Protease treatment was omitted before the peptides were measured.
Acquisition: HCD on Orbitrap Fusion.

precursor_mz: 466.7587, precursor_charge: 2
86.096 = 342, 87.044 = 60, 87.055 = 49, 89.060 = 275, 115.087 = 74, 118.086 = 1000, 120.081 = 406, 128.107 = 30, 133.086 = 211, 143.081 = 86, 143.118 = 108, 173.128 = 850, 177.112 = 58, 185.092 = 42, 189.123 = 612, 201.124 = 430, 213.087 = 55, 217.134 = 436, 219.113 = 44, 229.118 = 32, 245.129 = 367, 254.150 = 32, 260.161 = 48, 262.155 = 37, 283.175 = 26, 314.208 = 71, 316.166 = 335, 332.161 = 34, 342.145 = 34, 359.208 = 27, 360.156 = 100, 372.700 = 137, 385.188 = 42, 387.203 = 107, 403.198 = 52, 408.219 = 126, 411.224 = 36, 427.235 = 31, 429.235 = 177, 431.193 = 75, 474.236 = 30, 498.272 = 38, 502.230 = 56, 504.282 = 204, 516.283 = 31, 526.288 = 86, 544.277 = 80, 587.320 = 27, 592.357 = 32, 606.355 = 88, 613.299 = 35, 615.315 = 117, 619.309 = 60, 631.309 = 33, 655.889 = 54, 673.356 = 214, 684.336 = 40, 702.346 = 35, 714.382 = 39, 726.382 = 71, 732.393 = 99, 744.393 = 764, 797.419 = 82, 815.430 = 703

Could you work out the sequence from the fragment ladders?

The uncharged mass of the precursor at m/z 466.7587 (2+) is 931.503 Da.

Reading the y ions from the C-terminus, with water plus a proton (19.018) as the start:
y1 118.086: +99.068 = V
y2 189.123: +71.037 = A
y3 260.161: +71.038 = A
y5 504.282: +244.121 = possibly F + P, or L/I + M
y6 619.309: +115.027 = D
y7 732.393: +113.084 = L/I
Interval from the last y ion to the full peptide (MH+): 200.12 = possibly L/I + S, or T + V

b series, reading in from the N-terminus, initial value a proton (1.007):
b2 201.124: +200.117 = possibly L/I + S, or T + V
b3 314.208: +113.084 = L/I
b4 429.235: +115.027 = D
b5 526.288: +97.053 = P
b6 673.356: +147.068 = F
b7 744.393: +71.037 = A
b8 815.430: +71.037 = A
From: last b ion; to: whole peptide (MH+ - H2O); difference: 99.07 = V

Together the steps give (200.117 Da)LDPFAAV, with each open stretch written as its mass. Any L could be I.

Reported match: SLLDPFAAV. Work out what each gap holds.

The gap of 200.117 is SL, calculated 200.116.
Total: 931.501 Da calculated, 931.503 Da from the precursor.

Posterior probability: 99%
Explained peaks: 118.086 = y1+ +V, 189.123 = y2+ +A, 260.161 = y3+ +A, 504.282 = y5+ +PF, 619.309 = y6+ +D, 732.393 = y7+ +L, 201.124 = b2+ +SL, 314.208 = b3+ +L, 429.235 = b4+ +D, 526.288 = b5+ +P, 673.356 = b6+ +F, 744.393 = b7+ +A, 815.430 = b8+ +A, 714.382 = y7-H2O+, 411.224 = b4-H2O+, 726.382 = b7-H2O+, 797.419 = b8-H2O+, 173.128 = a2+, 115.087 = internal-AA-CO, 143.081 = internal-AA, 185.092 = internal-DP-CO, 213.087 = internal-DP, 217.134 = internal-PF-CO, 219.113 = internal-FA, 229.118 = internal-LD, 245.129 = internal-PF, 316.166 = internal-PFA, 360.156 = internal-DPF, 387.203 = internal-PFAA, 431.193 = internal-DPFA, 86.096 = immonium L/I, 120.081 = immonium F